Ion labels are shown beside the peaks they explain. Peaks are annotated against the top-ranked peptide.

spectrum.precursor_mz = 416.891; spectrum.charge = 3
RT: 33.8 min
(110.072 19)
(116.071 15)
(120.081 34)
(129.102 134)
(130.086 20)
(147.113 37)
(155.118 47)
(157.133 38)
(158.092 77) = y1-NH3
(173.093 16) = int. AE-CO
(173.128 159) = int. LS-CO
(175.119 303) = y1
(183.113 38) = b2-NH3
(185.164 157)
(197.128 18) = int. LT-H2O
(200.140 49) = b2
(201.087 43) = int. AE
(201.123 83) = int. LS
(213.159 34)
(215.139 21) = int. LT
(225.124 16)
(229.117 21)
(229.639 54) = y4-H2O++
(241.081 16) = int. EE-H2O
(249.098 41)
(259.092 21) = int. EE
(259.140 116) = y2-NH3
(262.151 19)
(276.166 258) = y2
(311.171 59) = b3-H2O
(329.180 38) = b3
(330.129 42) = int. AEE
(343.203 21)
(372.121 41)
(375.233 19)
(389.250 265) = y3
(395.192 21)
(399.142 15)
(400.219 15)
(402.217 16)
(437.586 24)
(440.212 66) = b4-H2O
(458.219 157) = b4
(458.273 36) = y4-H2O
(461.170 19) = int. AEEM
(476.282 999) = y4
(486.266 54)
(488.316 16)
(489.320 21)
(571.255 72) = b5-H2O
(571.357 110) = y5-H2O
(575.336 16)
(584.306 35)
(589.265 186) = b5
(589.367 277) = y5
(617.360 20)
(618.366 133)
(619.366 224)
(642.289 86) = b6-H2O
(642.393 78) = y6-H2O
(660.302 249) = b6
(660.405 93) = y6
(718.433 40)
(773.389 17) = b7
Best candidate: KAEEMALSLTR 0.99
PTMs: none | Monoisotopic mass: 1247.6544 Da | Bonds covered: 9 of 10 | Source protein: RanBP-type and C3HC4-type zinc finger-containing protein 1 (RBCK1, Q9BYM8) | Protein positions: 7-17 | Species: Homo sapiens

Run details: Species: Homo sapiens. Proteolysis was carried out with trypsin. Fragment ions were generated by HCD.